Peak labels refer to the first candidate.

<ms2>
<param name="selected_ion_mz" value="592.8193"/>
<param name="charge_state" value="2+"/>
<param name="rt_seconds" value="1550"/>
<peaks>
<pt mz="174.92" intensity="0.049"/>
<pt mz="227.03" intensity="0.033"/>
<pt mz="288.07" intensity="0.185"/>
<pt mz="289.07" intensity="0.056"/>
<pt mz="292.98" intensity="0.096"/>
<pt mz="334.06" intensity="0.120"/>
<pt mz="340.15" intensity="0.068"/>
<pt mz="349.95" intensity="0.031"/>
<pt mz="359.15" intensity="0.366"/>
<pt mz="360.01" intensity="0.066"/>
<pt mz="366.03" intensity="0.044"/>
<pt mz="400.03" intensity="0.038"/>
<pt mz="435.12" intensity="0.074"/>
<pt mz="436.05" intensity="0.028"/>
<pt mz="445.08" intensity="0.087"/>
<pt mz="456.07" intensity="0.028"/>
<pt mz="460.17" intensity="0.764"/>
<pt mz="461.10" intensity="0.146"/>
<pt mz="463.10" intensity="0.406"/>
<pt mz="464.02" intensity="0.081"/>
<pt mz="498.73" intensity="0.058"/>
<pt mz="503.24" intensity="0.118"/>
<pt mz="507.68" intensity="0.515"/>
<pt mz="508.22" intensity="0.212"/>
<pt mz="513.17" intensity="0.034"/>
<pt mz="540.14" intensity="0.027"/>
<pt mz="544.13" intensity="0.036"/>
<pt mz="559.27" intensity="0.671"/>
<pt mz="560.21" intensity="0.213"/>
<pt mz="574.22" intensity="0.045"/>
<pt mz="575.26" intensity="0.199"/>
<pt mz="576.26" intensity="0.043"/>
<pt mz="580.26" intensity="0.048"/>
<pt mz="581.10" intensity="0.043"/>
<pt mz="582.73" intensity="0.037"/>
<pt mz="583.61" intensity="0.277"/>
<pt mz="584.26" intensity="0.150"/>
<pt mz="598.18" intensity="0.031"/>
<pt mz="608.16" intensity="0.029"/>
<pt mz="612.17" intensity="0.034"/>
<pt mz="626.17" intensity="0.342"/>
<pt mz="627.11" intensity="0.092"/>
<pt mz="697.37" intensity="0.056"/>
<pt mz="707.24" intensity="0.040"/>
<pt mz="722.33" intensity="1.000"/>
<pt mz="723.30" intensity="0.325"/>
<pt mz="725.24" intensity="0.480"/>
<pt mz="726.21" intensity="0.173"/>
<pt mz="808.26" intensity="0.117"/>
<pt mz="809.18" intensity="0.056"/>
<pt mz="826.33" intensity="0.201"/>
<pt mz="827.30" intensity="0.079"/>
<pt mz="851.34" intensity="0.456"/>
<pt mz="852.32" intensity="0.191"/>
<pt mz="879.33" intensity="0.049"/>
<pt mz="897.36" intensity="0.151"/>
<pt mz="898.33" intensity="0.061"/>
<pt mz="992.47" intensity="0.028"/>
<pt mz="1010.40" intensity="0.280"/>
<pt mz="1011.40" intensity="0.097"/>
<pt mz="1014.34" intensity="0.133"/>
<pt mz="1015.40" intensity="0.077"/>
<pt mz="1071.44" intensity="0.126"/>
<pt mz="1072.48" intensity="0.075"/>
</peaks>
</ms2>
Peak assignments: y4 (460.17) | b7 (725.24) | y3 (359.15) | b10 (1010.40) | precursor-H2O++ (583.61) | b8 (826.33) | y2 (288.07) | b7 isotope (726.21) | b9 (897.36) | y4 isotope (461.10) | b8-H2O (808.26) | b10 isotope (1011.40) | b8 isotope (827.30) | y3 isotope (360.01) | b9 isotope (898.33) | b8-H2O isotope (809.18) | b9-H2O (879.33) | y5-NH3 (580.26) | b7-H2O (707.24) | b5-H2O (513.17) | b10-H2O (992.47)
Assignment: MAARTGHTALR
Estimated probability: 98%
Other contenders: none found
Mods: none | Molecular formula: C48H85N19O14S | Calculated monoisotopic mass: 1183.6244 Da | Mass error: -0.3 ppm | Share of listed intensity explained: 36% | Bond coverage: 4 of 10 | Taxon: Homo sapiens | Residues whose order the peaks leave open: M1-H7

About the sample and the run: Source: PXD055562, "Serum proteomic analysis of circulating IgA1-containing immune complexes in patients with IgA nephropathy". Sample origin: Homo sapiens. The study asks which serum proteins travel with IgA1 in circulating immune complexes in IgA nephropathy. Serum IgA1 from patients and healthy controls was purified and separated by size exclusion chromatography into three molecular forms: immune complexes, polymeric IgA1 and monomeric IgA1. Each form was proteolytically digested and its proteome profiled by LC-MS. Conditions of this sample: material: blood serum; extract: polymeric IgA1 fraction. Enzyme used for proteolysis: trypsin. Data acquired on LTQ Orbitrap Velos. Fragment tolerance: 0.5 m/z.